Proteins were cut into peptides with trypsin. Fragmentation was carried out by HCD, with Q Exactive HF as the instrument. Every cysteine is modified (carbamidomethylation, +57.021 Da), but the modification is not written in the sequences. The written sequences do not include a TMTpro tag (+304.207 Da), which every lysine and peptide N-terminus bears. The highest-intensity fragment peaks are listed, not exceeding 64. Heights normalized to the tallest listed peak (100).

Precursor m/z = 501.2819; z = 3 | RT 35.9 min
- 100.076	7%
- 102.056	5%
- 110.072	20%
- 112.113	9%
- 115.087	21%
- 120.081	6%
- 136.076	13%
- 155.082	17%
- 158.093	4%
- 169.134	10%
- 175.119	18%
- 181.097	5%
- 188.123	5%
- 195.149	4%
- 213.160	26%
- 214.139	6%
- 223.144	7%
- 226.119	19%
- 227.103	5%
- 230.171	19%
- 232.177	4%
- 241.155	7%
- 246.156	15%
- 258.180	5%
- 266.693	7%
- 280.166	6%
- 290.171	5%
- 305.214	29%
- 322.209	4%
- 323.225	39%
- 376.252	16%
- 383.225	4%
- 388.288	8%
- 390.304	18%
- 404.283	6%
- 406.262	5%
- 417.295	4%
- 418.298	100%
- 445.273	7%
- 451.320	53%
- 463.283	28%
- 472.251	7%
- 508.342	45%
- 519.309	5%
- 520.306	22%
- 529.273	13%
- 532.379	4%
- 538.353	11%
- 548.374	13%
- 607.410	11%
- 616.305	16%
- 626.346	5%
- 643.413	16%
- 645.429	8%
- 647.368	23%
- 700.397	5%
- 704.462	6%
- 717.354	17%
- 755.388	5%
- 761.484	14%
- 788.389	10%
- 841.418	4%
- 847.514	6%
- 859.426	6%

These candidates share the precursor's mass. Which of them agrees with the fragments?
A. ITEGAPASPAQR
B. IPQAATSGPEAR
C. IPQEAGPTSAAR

B = IPQAATSGPEAR.

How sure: 99%
Peak annotations: [(102.06, "imm(E)"), (158.09, "y(1)-NH3+"), (175.12, "y(1)+"), (246.16, "y(2)+"), (305.21, "intact tag"), (390.30, "a(1)+"), (418.30, "b(1)+"), (472.25, "y(4)+"), (529.27, "y(5)+"), (616.31, "y(6)+"), (643.41, "b(3)+"), (717.35, "y(7)+"), (788.39, "y(8)+"), (841.42, "y(9)-H2O+"), (859.43, "y(9)+")]